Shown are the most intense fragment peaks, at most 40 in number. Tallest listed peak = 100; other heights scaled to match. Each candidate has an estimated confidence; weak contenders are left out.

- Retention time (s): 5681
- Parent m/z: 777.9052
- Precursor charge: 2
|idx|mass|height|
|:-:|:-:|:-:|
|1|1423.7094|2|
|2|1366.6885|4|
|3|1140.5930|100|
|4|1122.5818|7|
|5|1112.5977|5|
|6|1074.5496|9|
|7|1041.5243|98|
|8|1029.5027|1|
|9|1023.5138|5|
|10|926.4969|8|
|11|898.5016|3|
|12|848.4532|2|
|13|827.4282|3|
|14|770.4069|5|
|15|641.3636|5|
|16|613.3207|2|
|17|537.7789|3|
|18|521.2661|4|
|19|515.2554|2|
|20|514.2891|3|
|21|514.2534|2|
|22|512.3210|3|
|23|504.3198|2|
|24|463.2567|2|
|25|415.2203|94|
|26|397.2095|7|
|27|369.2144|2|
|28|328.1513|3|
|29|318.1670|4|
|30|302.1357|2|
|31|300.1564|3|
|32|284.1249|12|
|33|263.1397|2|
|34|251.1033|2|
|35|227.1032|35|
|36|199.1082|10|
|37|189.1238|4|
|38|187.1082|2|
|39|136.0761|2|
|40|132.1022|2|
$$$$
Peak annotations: 132.1022 is y1; 189.1238 is y2; 318.1670 is y3; 415.2203 is y4; 514.2891 is y5; 512.3210 is b4; 641.3636 is b5; 770.4069 is b6; 827.4282 is b7; 926.4969 is b8; 1041.5243 is b9; 521.2661 is b9++; 1140.5930 is b10; 1366.6885 is b12; 1423.7094 is b13; 300.1564 is y3-H2O; 397.2095 is y4-H2O; 1023.5138 is b9-H2O; 1122.5818 is b10-H2O; 898.5016 is a8; 1112.5977 is a10; 199.1082 is int PE-CO; 227.1032 is int PE; 284.1249 is int PEG
Potential peptides:
  ERLIEEGVDVPEGL [secure, 99%]
Chemical formula: C67H111N17O25 | Calculated monoisotopic mass: 1553.7937 Da | Error: +1.4 ppm | Explained intensity: 92% | Bond coverage: 10 of 13 | Protein: Pro-epidermal growth factor (EGF, P01133) | Location: 547-560 | Species: Homo sapiens | Measured neutral mass: 1553.796 Da | Cleavage: one end was not made by the enzyme

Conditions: Sampled organism(s): Homo sapiens. Experimental condition: method: Orbitrap Fusion Lumos, chymotrypsin digest, EThcD. Enzyme: chymotrypsin. Note that fragmentation was by HCD.